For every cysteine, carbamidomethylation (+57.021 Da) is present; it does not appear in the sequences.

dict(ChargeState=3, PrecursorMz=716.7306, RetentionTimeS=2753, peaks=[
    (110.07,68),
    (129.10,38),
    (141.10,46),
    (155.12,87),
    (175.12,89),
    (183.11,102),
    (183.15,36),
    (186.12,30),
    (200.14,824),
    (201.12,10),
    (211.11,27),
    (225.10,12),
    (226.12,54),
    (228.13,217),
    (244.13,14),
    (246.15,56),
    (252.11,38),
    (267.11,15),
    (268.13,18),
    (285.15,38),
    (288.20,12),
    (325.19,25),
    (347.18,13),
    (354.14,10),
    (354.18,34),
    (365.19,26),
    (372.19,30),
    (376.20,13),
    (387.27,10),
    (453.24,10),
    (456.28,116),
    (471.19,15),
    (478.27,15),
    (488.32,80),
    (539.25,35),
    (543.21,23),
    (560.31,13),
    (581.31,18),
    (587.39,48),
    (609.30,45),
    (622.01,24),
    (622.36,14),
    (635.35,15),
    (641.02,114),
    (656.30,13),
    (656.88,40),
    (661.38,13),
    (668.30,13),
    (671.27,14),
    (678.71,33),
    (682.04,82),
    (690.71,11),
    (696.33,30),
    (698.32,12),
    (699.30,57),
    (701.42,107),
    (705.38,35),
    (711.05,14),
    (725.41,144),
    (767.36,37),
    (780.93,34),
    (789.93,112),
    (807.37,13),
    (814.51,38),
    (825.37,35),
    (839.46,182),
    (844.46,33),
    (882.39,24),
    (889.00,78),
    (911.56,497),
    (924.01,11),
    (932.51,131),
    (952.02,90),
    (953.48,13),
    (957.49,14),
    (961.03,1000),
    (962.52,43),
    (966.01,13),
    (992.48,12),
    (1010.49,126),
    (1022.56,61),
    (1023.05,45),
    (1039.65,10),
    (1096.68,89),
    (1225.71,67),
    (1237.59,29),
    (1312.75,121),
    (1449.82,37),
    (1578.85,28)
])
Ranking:
1) NIGSVVQ(deam)HSEGKPLNVTVIR (confidence 99%)
Theoretical neutral mass: 2147.1699 Da | Error: +0.0 ppm | Backbone bonds with an ion: 19 of 19 | Source protein: 26S proteasome non-ATPase regulatory subunit 9 (PSMD9, O00233) | Protein positions: 175-194 | Taxon: Homo sapiens | Observed mass: 2147.170 Da
Fragment assignments:
Imm-H: 110.07
y1: 175.12
int. VT-H2O: 183.11
int. GK: 186.12
a2: 200.14
int. VT: 201.12
b2-NH3: 211.11
int. HS: 225.10
int. GSV-H2O: 226.12
b2: 228.13
int. GSV: 244.13
int. Q(deam)H: 267.11
b3-NH3: 268.13
b3: 285.15
y2: 288.20
int. PLN: 325.19
int. Q(deam)HS: 354.14
b4-H2O: 354.18
b4: 372.19
y3: 387.27
b5-H2O: 453.24
y8++: 456.28
y4: 488.32
y5: 587.39
y17+++: 622.01
y18+++: 641.02
y12++: 656.88
y19+++: 678.71
y6: 701.42
p-NH3+++: 711.05
y13++: 725.41
y14-H2O++: 780.93
y14++: 789.93
y7: 814.51
y15++: 839.46
y16++: 889.00
y8: 911.56
y17-NH3++: 924.01
y17++: 932.51
y18-H2O++: 952.02
y18++: 961.03
y9: 1039.65
y10: 1096.68
y11: 1225.71
y12: 1312.75
y13: 1449.82
y14: 1578.85

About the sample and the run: Taxon: Homo sapiens. Fragmentation: HCD.